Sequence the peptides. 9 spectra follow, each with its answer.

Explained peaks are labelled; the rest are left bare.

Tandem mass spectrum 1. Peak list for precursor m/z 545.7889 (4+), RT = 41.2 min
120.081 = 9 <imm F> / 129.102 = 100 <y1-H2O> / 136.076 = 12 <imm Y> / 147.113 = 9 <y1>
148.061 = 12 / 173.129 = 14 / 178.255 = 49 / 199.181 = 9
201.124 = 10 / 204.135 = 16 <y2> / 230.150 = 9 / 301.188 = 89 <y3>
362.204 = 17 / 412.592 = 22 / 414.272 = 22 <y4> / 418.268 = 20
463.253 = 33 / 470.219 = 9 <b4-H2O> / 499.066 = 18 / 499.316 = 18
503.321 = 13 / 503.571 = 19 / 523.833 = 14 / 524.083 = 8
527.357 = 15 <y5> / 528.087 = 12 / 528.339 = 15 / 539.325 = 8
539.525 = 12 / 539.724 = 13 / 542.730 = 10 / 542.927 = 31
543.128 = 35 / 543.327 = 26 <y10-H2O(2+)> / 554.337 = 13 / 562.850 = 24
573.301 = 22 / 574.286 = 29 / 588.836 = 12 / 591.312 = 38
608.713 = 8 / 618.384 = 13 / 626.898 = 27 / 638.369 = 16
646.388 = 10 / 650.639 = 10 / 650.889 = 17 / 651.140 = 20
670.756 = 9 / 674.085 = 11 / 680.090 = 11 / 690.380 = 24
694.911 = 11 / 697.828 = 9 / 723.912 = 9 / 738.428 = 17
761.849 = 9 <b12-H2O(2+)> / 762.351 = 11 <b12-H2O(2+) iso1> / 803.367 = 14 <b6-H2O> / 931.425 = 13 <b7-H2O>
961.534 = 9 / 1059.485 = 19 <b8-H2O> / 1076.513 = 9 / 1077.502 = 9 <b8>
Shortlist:
1) EAMRWFQQKYDGIILPGK 90%
Precursor mass error: +0.8 ppm
From protein: Large ribosomal subunit protein uL5 (RPL11, P62913)
Precursor neutral mass: 2179.126 Da

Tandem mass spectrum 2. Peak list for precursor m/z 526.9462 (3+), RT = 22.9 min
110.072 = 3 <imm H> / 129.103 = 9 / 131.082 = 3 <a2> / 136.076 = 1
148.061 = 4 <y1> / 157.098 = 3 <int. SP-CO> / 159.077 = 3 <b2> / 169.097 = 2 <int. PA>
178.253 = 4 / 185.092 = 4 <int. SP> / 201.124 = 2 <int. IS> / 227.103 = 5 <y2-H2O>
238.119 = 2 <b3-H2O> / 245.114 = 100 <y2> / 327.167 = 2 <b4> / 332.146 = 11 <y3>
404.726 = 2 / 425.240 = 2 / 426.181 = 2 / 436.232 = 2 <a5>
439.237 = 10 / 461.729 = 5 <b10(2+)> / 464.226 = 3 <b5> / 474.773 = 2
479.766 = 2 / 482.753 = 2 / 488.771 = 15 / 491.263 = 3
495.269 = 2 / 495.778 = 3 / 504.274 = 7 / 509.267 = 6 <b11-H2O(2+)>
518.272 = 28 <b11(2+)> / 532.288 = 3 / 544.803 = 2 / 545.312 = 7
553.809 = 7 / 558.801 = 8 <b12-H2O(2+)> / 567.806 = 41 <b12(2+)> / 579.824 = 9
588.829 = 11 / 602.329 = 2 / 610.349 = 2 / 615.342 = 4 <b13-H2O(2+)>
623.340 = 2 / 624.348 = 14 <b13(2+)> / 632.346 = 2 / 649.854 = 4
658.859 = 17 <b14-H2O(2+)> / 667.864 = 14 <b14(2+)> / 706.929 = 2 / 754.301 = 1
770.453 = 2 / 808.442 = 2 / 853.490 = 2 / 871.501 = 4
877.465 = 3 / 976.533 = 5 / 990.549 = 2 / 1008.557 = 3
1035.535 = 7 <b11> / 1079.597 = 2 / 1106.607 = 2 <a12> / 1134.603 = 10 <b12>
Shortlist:
1) ASPAHTSRGGLVISPE 99%
Precursor mass error: +0.4 ppm
From protein: Acyl-CoA dehydrogenase family member 10 (ACAD10, Q6JQN1)
Precursor neutral mass: 1577.817 Da

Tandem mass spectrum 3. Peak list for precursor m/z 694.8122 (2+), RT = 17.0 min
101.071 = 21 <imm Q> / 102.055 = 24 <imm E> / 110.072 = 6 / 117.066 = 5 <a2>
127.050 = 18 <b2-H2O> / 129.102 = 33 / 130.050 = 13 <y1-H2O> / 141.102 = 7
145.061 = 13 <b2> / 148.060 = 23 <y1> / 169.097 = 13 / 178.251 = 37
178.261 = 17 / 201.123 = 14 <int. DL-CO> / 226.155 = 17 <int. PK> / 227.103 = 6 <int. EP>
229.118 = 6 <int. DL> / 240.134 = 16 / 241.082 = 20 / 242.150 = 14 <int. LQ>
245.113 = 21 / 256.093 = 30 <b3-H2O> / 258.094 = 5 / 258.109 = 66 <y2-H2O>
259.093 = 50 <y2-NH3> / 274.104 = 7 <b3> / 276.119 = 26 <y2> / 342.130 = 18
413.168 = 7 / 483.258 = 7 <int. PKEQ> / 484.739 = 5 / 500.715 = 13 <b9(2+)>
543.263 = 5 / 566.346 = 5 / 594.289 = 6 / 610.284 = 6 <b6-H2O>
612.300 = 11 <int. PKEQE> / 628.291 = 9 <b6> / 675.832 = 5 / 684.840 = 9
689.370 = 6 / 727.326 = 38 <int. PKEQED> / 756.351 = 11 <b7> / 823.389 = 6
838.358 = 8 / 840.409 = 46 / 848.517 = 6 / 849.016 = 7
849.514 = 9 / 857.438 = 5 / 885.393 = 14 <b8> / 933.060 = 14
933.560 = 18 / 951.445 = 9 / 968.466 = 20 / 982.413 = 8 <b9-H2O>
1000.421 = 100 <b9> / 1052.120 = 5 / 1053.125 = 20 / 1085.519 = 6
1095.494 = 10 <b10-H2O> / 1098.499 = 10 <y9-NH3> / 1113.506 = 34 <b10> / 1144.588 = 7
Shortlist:
1) GSEPKEQEDLQE 99%
Precursor mass error: -0.3 ppm
From protein: Probable ATP-dependent RNA helicase DDX27 (DDX27, Q96GQ7)
Precursor neutral mass: 1387.610 Da

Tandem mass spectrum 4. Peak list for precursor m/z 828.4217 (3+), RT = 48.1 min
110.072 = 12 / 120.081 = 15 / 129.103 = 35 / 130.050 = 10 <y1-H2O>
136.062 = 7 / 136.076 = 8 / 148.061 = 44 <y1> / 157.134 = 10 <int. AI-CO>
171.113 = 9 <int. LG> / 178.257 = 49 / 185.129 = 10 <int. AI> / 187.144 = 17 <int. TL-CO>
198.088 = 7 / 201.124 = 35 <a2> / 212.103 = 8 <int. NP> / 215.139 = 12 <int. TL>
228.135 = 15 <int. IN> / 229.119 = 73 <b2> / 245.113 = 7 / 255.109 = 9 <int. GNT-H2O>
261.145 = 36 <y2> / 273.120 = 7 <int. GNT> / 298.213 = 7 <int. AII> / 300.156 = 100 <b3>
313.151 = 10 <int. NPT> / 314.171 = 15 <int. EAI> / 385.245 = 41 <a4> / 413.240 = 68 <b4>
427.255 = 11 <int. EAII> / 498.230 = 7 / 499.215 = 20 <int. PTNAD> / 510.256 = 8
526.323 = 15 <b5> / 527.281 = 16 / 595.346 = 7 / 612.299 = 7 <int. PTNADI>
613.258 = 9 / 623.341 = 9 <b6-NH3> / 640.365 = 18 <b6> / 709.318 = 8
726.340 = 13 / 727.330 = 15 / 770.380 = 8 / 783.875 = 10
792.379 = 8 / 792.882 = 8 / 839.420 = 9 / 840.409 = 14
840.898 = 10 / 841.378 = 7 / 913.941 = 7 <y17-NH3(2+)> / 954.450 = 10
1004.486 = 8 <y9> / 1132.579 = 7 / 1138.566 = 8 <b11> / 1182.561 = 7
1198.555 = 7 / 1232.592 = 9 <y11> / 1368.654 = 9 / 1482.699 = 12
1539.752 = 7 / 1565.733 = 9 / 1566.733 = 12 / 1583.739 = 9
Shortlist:
1) VEAIINPTNADIDLKDDLGNTLE 90%
Precursor mass error: -0.2 ppm
From protein: Isoform 2 of Core histone macro-H2A.1 (MACROH2A1, O75367-1)
Precursor neutral mass: 2482.243 Da

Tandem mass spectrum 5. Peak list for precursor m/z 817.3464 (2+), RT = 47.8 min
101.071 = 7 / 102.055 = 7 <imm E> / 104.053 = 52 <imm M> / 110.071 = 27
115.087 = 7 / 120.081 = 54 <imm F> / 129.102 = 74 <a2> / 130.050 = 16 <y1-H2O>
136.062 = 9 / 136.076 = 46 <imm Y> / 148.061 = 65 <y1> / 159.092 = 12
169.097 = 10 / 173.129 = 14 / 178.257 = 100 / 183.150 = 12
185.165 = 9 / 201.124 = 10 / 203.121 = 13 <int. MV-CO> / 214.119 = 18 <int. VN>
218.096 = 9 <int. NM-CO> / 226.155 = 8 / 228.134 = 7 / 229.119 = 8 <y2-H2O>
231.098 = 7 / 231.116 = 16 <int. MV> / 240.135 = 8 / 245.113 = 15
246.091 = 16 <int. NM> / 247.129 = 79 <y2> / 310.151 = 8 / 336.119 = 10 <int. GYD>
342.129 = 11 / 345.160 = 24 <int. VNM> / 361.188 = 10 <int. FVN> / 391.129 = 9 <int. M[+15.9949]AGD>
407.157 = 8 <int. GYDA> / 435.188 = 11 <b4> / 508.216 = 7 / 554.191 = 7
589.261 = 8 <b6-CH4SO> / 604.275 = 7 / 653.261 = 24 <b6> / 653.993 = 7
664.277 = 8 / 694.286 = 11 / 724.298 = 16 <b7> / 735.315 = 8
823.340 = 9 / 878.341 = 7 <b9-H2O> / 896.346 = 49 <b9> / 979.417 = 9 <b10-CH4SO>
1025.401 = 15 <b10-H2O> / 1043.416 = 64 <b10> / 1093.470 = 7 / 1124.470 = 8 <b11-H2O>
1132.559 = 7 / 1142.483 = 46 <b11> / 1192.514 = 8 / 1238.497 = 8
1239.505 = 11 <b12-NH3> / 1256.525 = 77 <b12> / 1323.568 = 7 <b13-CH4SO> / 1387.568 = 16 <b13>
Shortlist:
1) VGYDAM[+15.9949]AGDFVNMVE 99%
Precursor mass error: -1.1 ppm
From protein: 60 kDa heat shock protein, mitochondrial (HSPD1, P10809)
Precursor neutral mass: 1632.678 Da

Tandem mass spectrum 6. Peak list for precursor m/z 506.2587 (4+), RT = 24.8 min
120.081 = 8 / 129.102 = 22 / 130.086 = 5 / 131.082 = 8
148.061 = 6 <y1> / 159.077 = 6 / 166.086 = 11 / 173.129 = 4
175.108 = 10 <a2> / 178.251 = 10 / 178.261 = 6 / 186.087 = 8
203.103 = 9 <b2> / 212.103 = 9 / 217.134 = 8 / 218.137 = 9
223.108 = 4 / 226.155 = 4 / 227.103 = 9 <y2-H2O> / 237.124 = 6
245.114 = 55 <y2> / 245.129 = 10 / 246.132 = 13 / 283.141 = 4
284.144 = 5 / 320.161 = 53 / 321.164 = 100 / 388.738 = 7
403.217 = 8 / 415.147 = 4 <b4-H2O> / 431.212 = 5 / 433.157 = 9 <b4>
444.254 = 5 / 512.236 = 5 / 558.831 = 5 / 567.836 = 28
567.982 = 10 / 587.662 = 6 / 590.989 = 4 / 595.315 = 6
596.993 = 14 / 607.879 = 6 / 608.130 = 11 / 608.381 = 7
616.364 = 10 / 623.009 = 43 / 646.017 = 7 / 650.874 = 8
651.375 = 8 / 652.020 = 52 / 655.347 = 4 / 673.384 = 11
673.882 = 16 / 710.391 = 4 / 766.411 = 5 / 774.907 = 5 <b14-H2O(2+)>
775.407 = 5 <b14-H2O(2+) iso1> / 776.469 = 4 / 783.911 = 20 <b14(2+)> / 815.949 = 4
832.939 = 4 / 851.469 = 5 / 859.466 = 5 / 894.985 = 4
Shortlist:
1) TTDDPRKLKPGEIDPNPE 90%
Precursor mass error: -0.4 ppm
From protein: Cell division cycle 5-like protein (CDC5L, Q99459)
Precursor neutral mass: 2021.006 Da

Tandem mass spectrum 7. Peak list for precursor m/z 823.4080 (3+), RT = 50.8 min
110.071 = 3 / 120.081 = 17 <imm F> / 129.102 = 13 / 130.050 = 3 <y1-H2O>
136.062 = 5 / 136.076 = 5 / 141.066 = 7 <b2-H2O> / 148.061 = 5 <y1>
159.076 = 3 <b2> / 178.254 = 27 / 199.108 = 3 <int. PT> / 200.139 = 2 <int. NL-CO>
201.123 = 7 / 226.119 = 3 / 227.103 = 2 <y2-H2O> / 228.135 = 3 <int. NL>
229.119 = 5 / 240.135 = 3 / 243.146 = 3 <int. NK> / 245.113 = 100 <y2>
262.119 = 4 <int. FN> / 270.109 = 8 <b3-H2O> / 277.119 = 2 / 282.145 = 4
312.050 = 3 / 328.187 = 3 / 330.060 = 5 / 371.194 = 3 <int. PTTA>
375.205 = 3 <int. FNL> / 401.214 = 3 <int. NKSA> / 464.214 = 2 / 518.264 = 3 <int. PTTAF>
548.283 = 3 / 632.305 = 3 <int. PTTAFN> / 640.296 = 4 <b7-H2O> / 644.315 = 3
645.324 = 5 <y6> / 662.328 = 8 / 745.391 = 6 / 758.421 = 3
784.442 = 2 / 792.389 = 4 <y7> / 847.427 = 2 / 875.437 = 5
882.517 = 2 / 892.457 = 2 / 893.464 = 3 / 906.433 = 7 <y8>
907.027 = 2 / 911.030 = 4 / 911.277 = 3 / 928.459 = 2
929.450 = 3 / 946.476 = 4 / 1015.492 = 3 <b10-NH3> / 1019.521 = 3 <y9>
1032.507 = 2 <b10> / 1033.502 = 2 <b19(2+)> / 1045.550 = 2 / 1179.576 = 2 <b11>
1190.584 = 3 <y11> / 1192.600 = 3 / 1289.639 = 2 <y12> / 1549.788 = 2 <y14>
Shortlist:
1) GTEPTTAFNLFVGNLNFNKSAPE 99%
Precursor mass error: +0.1 ppm
From protein: Nucleolin (NCL, P19338)
Precursor neutral mass: 2467.202 Da

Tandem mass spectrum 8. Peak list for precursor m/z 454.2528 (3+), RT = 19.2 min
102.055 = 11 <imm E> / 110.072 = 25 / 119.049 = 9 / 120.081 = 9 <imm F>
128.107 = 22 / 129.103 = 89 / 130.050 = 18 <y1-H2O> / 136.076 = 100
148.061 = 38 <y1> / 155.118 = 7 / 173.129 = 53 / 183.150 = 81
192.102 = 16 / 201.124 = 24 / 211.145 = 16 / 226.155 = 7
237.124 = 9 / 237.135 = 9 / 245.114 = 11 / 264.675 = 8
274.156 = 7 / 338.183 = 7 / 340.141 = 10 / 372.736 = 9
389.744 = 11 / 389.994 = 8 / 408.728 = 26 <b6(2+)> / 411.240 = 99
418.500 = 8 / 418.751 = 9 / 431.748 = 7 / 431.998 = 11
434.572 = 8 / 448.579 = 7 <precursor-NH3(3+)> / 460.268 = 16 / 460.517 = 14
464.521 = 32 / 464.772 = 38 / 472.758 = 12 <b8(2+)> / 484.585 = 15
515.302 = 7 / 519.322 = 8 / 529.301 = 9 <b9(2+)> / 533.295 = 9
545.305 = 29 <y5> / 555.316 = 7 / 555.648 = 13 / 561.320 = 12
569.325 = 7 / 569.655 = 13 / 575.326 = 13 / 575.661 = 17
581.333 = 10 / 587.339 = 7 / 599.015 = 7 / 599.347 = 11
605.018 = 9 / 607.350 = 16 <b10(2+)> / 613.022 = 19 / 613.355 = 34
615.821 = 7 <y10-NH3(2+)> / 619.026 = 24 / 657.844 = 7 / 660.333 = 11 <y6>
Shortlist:
1) LRRFQDGAIRE 90%
Precursor mass error: -0.4 ppm
From protein: Nucleolar protein 6 (NOL6, Q9H6R4)
Precursor neutral mass: 1359.737 Da

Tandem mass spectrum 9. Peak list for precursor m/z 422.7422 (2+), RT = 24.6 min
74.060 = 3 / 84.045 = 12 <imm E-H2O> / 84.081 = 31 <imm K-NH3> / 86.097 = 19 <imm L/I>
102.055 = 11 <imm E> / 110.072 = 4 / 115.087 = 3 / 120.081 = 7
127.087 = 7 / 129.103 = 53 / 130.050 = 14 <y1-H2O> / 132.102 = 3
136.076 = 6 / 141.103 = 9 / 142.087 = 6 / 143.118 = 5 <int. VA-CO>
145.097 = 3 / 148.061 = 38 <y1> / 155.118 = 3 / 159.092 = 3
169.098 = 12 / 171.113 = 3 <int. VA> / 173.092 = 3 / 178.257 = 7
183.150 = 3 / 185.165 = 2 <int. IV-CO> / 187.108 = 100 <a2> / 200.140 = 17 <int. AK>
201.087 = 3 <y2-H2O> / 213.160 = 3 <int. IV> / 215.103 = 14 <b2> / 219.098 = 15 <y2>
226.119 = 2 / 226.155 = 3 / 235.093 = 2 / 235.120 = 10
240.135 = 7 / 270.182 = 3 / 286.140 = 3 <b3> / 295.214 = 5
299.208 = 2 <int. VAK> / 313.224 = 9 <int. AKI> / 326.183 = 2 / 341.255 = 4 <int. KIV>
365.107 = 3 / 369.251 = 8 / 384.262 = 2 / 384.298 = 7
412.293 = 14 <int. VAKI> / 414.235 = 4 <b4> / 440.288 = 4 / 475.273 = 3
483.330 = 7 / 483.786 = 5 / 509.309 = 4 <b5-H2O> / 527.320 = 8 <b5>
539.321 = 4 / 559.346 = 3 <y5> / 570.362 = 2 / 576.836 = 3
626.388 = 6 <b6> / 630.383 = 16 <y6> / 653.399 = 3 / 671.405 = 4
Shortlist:
1) DVAKIVAE 99%
Precursor mass error: -0.4 ppm
From protein: MKI67 FHA domain-interacting nucleolar phosphoprotein (NIFK, Q9BYG3)
Precursor neutral mass: 843.470 Da

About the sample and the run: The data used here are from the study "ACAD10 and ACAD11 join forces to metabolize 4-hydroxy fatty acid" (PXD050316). The sample originates from Homo sapiens. The study examines how ACAD10 and ACAD11 metabolize 4-hydroxy fatty acids and how ACAD10 is internally cleaved during maturation. This dataset contains proteomic analysis of HA-tagged ACAD10 pulled down from HepG2 cells, used to map the internal cleavage site of ACAD10 by searching with trypsin or GluC (semi-specific) digestion settings. Experimental condition: material: cell lysate affinity pull-down; extract: anti-HA pull-down. Digest: Glu-C. Spectra from Orbitrap Fusion Lumos, fragmentation method HCD.